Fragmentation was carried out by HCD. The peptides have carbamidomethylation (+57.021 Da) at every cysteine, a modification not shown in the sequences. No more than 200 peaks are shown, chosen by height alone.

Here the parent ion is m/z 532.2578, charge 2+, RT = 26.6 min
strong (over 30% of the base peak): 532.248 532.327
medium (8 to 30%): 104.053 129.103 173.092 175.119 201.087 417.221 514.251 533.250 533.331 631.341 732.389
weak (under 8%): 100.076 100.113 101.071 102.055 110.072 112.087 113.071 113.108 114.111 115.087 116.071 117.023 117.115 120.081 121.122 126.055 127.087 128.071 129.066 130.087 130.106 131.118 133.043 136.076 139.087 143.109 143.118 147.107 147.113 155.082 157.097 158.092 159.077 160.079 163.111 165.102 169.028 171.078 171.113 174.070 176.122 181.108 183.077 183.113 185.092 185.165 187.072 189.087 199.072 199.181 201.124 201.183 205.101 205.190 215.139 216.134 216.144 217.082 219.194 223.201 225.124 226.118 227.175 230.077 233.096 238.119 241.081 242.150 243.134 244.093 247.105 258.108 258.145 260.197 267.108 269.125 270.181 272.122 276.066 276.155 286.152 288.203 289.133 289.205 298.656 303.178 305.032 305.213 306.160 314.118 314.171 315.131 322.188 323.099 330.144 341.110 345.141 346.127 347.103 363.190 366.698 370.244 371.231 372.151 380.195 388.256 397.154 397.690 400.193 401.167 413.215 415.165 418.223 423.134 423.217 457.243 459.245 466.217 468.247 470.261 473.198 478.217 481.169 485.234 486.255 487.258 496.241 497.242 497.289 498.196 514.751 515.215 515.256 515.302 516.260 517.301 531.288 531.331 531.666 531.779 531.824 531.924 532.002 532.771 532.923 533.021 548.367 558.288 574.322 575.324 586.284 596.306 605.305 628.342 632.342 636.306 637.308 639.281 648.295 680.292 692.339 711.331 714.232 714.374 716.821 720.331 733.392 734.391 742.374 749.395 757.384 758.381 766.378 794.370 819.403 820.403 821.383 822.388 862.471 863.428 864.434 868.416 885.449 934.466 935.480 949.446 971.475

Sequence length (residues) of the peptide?
Residues: 10.

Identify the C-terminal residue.
Lysine (K).

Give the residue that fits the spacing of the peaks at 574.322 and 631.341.
The peaks are 57.019 apart, matching glycine (G) with residue mass 57.021.

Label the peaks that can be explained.
147.113  y(1)
260.197  y(2)
388.256  y(3)
517.301  y(4)
574.322  y(5)
631.341  y(6)
732.389  y(7)
366.698  y(7)++
863.428  y(8)
934.466  y(9)
201.087  b(2)
129.103  y(1)-H2O
130.087  y(1)-NH3
370.244  y(3)-H2O
371.231  y(3)-NH3
714.374  y(7)-H2O
423.217  y(8)-H2O++
183.077  b(2)-H2O
314.118  b(3)-H2O
415.165  b(4)-H2O
102.055  a(1)
173.092  a(2)
244.093  int. GGE
315.131  int. GEQ
345.141  int. TGGE
372.151  int. GGEQ
101.071  Imm-Q
104.053  Imm-M
130.106  y(1)-H2O 13C
575.324  y(5) 13C
632.342  y(6) 13C
733.392  y(7) 13C
734.391  y(7) 13C2
864.434  y(8) 13C

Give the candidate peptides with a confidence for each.
EAMTGGEQLK
Reliability: 99%
Other contenders: none in contention

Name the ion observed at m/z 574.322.
m/z 574.322 is labelled y(5), which refers to the last 5 residues (GEQLK), charge 1+.

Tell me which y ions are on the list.
y1, y2, y3, y4, y5, y6, y7, y8 and y9.

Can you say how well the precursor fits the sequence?
The calculated value is m/z 532.2581, and the resulting error is -0.5 ppm.

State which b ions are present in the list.
b2.